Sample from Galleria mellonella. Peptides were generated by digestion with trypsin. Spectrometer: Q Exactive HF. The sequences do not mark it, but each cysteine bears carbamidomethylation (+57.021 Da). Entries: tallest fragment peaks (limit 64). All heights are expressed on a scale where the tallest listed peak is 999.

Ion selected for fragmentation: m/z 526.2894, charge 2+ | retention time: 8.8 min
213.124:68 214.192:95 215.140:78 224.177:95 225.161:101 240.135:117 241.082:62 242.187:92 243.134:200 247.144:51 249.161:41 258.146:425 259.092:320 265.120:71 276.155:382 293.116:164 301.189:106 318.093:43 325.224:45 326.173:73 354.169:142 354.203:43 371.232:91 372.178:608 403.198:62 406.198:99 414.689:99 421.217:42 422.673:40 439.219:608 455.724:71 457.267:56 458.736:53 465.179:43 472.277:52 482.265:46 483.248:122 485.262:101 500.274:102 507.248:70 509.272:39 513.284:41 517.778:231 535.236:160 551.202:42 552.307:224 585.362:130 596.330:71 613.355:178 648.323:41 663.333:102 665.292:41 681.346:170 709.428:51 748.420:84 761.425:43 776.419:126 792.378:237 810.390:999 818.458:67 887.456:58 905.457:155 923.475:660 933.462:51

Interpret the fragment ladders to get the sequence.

The 2+ precursor ion, m/z 526.2894, has neutral mass 1050.564 Da.

y series from the C-terminal end, starting value H2O + H+ (19.018):
y2 276.155: +257.137 = a gap, perhaps E + K, or R + T
y3 439.219: +163.064 = Y
y4 552.307: +113.088 = L/I
y5 681.346: +129.039 = E
y6 810.390: +129.044 = E
y7 923.475: +113.085 = L/I
Remaining mass between the last y ion and MH+: 128.10 = K

From a start of one proton (1.007), the b ions read from the N-terminal end:
b2 242.187: +241.180 = a gap, perhaps K + L/I
b3 371.232: +129.045 = E
b4 500.274: +129.042 = E
b5 613.355: +113.081 = L/I
b6 776.419: +163.064 = Y
b7 905.457: +129.038 = E
Remainder from the last b ion to MH+ minus water: 128.10 = K

Spectrum assigned to KIEEIYEK (calc. 1050.560 Da). The masses do not tell L from I, so that choice is not read from the ladders.

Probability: 99%
Marked peaks: 214.192 = a2+, 215.140 = IE-CO internal, 224.177 = b2-H2O+, 225.161 = b2-NH3+, 241.082 = EE-H2O internal, 242.187 = b2+, 243.134 = IE internal, 258.146 = y2-H2O+, 259.092 = EE internal, 265.120 = YE-CO internal, 276.155 = y2+, 293.116 = YE internal, 354.169 = IEE-H2O internal, 354.203 = b3-NH3+, 371.232 = b3+, 372.178 = IEE internal, 406.198 = EIY internal, 439.219 = y3+, 472.277 = a4+, 482.265 = b4-H2O+, 483.248 = b4-NH3+, 485.262 = IEEI internal, 500.274 = b4+, 517.778 = precursor-NH3++, 552.307 = y4+, 585.362 = a5+, 596.330 = b5-NH3+, 613.355 = b5+, 663.333 = y5-H2O+, 681.346 = y5+, 748.420 = a6+, 776.419 = b6+, 792.378 = y6-H2O+, 810.390 = y6+, 887.456 = b7-H2O+, 905.457 = b7+, 923.475 = y7+